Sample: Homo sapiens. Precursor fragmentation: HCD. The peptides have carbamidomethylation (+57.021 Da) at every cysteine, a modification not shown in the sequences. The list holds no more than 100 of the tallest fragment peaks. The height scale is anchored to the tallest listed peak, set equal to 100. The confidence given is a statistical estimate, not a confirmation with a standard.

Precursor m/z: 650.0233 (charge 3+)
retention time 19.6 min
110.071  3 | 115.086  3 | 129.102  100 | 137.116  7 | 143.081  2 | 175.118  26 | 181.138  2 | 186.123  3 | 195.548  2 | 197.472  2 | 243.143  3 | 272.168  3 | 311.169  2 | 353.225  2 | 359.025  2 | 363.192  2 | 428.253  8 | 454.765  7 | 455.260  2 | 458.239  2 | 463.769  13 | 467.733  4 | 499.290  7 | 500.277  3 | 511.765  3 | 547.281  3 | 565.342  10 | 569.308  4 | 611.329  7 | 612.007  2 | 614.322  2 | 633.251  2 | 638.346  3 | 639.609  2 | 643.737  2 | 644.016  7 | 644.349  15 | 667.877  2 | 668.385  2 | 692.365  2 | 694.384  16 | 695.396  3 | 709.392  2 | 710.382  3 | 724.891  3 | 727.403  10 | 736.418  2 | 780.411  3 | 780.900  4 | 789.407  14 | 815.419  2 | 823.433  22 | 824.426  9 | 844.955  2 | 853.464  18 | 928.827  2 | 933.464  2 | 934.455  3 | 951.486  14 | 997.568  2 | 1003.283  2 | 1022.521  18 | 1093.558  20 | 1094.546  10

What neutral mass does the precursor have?
It is 1947.048 Da, since (m/z − 1.00728) × 3 gives that value.

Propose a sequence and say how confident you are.
GGKKENLKAAQEEYVKR
Probability: 0.99

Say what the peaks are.
* 175.12 = y1+
* 823.43 = y6+
* 1093.56 = y9+
* 1022.52 = y8+
* 853.46 = y14++
* 694.38 = y5+
* 644.35 = parent-NH3+++
* 789.41 = y13++
* 951.49 = y7+
* 463.77 = b9++
* 565.34 = y4+
* 727.40 = b7+
* 428.25 = b8++
* 611.33 = y10++
* 644.02 = parent-H2O+++
* 454.77 = b9-H2O++
* 499.29 = b10++
* 569.31 = y14+++
* 467.73 = y7-NH3++
* 780.90 = y13-NH3++
* 934.46 = y7-NH3+
* 547.28 = y9++
* 243.14 = b3+
* 724.89 = y12++
* 115.09 = AA-CO internal
* 511.77 = y8++
* 710.38 = b7-NH3+
* 500.28 = b5+
* 186.12 = b4++
* 780.41 = y13-H2O++
* 933.46 = y7-H2O+
* 692.37 = b13++
* 997.57 = b10+
* 612.01 = y15+++
* 455.26 = b9-NH3++
* 844.96 = y14-NH3++
* 709.39 = b7-H2O+
* 353.23 = b4-H2O+
* 667.88 = y11++
* 614.32 = b6+
* 143.08 = AA internal